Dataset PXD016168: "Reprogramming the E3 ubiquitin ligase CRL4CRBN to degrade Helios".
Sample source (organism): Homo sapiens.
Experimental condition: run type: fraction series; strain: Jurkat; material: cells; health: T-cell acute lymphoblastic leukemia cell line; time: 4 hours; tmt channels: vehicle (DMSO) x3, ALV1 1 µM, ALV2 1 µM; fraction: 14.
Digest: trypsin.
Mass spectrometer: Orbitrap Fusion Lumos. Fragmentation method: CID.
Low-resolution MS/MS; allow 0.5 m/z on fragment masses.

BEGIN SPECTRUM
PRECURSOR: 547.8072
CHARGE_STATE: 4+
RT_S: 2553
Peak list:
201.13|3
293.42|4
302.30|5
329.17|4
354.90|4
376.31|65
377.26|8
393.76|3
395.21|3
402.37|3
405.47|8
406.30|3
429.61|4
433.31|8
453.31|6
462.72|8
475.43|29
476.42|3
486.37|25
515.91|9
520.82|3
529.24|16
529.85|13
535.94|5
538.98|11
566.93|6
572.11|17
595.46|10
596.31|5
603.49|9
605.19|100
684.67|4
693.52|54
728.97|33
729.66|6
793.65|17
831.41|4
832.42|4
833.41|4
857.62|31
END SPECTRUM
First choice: (tmt)-GEDK(tmt)DEGPVAEQVK(tmt)
Certainty: 99%
Monoisotopic mass: 2187.1992 Da
Mass error: +0.2 ppm
Matched intensity: 52%
Bond coverage: 7 of 13
Precursor neutral mass: 2187.200 Da
Annotated peaks: 302.30 y3++; 376.31 y1; 377.26 y1 13C; 402.37 y5++; 475.43 y2; 476.42 y2 13C; 529.24 y8++; 566.93 b6++; 595.46 b7++; 603.49 y3; 693.52 b9++; 728.97 b10++; 793.65 b11++; 857.62 b12++